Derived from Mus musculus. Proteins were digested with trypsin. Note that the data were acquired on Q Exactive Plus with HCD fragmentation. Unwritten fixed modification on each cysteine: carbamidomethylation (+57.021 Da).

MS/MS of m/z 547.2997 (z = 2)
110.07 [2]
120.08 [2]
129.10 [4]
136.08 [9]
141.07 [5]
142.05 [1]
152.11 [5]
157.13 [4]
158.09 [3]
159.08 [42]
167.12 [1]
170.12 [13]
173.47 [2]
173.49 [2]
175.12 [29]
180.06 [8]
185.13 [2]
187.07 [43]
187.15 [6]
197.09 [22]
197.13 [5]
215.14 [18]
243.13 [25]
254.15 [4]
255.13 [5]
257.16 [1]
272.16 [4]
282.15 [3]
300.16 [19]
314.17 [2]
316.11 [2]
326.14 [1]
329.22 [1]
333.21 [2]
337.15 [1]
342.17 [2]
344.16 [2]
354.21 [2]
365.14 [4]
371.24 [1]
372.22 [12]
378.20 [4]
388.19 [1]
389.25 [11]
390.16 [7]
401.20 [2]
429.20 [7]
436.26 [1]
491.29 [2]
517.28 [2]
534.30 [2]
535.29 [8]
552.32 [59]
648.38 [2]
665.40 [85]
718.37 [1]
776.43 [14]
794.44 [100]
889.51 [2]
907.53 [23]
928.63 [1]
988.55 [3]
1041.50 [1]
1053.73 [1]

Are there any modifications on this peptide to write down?
Yes, the peptide carries hydroxyisobutyrylation on K7.

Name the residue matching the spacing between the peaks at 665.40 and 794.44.
That is a gap of 129.04, so it matches glutamate (E) (residue mass 129.04).

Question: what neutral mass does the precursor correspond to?
1092.585 Da, the result of (m/z minus 1.00728) times 2.

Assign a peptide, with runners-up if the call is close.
{"DALEIYK[hydroxyisobutyryl]R": "highly likely, 90%"}

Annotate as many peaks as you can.
  175.12 y1
  389.25 y2
  552.32 y3
  665.40 y4
  333.21 y4²⁺
  794.44 y5
  907.53 y6
  187.07 b2
  300.16 b3
  429.20 b4
  158.09 y1-NH3
  371.24 y2-H2O
  372.22 y2-NH3
  535.29 y3-NH3
  776.43 y5-H2O
  889.51 y6-H2O
  282.15 b3-H2O
  159.08 a2
  272.16 a3
  401.20 a4
  157.13 internal AL-CO
  185.13 internal AL
  215.14 internal LE-CO
  243.13 internal LE
  314.17 internal ALE
  378.20 internal YK[hydroxyisobutyryl]
  491.29 internal IYK[hydroxyisobutyryl]
  136.08 imm(Y)